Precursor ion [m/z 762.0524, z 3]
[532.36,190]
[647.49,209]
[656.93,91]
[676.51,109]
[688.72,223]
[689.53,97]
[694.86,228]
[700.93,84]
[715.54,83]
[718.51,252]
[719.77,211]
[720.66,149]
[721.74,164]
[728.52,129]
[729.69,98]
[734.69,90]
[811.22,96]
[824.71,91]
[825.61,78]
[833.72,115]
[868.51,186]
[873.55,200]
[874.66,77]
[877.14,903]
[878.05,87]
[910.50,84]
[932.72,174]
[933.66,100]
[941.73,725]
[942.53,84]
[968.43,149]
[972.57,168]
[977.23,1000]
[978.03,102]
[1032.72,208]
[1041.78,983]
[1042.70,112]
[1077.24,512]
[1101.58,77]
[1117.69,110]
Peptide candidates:
* MAEAESQVSHLEVILDQKEK (confident)
Theoretical neutral mass: 2283.1417 Da | Bonds covered: 11 of 19 | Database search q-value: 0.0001 | Order not fixed by the main ion series: E5-S6, Q7-S9, H10-L11, Q17-K20
Explained peaks:
y4 532.36
y5 647.49
b12²⁺ 656.93
y11²⁺ 676.51
y14²⁺ 833.72
y7 873.55
y7 13C 874.66
y15²⁺ or b16²⁺ 877.14
y16²⁺ 941.73
y8 972.57
y17²⁺ 977.23
y18²⁺ 1041.78
y19²⁺ 1077.24
y9 1101.58

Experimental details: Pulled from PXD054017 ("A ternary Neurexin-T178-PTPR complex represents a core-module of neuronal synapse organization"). The study's record names Mus musculus and Rattus norvegicus. Experimental condition: material: brain membrane fraction; genotype: NRX3 knockout; treatment: affinity purification with anti-NRX3; method: Orbitrap Elite, CID top10. Digestion protease: trypsin. MS2 fragmentation method: CID. Fragment m/z values are accurate only to about 0.5.